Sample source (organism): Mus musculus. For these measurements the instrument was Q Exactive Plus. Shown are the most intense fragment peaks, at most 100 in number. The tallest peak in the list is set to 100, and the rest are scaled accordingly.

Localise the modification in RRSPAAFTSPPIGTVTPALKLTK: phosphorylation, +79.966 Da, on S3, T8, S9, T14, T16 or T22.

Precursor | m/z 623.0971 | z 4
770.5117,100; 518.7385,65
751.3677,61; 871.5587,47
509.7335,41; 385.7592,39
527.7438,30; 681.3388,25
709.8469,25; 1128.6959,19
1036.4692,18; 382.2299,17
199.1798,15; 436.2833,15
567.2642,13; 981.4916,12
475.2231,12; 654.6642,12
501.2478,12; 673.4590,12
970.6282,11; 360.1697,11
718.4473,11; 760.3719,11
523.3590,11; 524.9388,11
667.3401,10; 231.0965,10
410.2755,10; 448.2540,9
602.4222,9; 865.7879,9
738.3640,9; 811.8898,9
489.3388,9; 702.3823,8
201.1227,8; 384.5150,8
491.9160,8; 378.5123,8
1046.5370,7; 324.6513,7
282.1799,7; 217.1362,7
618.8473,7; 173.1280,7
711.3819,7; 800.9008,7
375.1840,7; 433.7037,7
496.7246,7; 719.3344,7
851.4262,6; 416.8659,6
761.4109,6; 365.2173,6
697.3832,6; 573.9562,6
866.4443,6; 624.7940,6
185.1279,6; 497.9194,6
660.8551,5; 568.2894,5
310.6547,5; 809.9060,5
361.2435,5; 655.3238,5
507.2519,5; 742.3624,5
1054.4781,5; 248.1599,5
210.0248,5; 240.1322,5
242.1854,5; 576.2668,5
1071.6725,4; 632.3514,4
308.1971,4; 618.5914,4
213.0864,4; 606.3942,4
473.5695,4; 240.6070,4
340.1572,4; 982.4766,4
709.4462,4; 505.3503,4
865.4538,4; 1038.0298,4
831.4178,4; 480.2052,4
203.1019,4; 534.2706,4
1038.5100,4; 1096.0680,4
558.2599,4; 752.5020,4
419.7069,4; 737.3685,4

RRS[+79.9663]PAAFTSPPIGTVTPALKLTK, modified at S3. b5²⁺ at 324.6513, b6²⁺ at 360.1697 and b7²⁺ at 433.7037: consistent with S3, not with T8. When tested against b5²⁺ at 324.6513, b6²⁺ at 360.1697 and b7²⁺ at 433.7037, the placement at S3 holds and the placement at S9 does not. Ion evidence (b9²⁺ at 527.7438, b12²⁺ at 681.3388 and b13²⁺ at 709.8469) fits S3, not T14.

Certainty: 99%
Interpreted peaks:
* 770.51 = y7
* 518.74 = b9-H2O²⁺
* 751.37 = b14-H2O²⁺
* 871.56 = y8
* 385.76 = y7²⁺
* 527.74 = b9²⁺
* 681.34 = b12²⁺
* 709.85 = b13²⁺
* 1128.70 = y11
* 1036.47 = b9-H2O
* 382.23 = b3-H3PO4
* 436.28 = y8²⁺
* 567.26 = b10-H2O²⁺
* 475.22 = b8-H2O²⁺
* 673.46 = y6
* 970.63 = y9
* 360.17 = b6²⁺
* 718.45 = y14²⁺
* 760.37 = b14²⁺
* 523.36 = internal PALKL
* 410.28 = internal PALK
* 602.42 = y5
* 489.34 = y4
* 201.12 = internal TV
* 384.52 = b10³⁺
* 324.65 = b5²⁺
* 282.18 = internal PAL
* 618.85 = parent-H2O⁴⁺ M+1
* 173.13 = internal TV-CO
* 711.38 = b14-H3PO4²⁺
* 800.90 = b15-H2O²⁺
* 433.70 = b7²⁺
* 719.33 = b6
* 851.43 = b16-H2O²⁺
* 416.87 = b11³⁺
* 365.22 = internal PPIG
* 573.96 = b16³⁺
* 624.79 = b11²⁺
* 185.13 = internal AL
* 660.86 = b13-H3PO4²⁺
* 809.91 = b15²⁺
* 361.24 = y3
* 507.25 = b14³⁺
* 1054.48 = b9
* 248.16 = y2
* 240.13 = internal PAA
* 242.19 = internal LK
* 576.27 = b10²⁺
* 1071.67 = y10
* 632.35 = b12-H3PO4²⁺
* 308.20 = internal PPI
* 618.59 = parent-H2O⁴⁺
* 473.57 = b13³⁺
* 240.61 = b3²⁺
* 709.45 = y14-H2O²⁺
* 480.21 = b3
* 752.50 = y7-H2O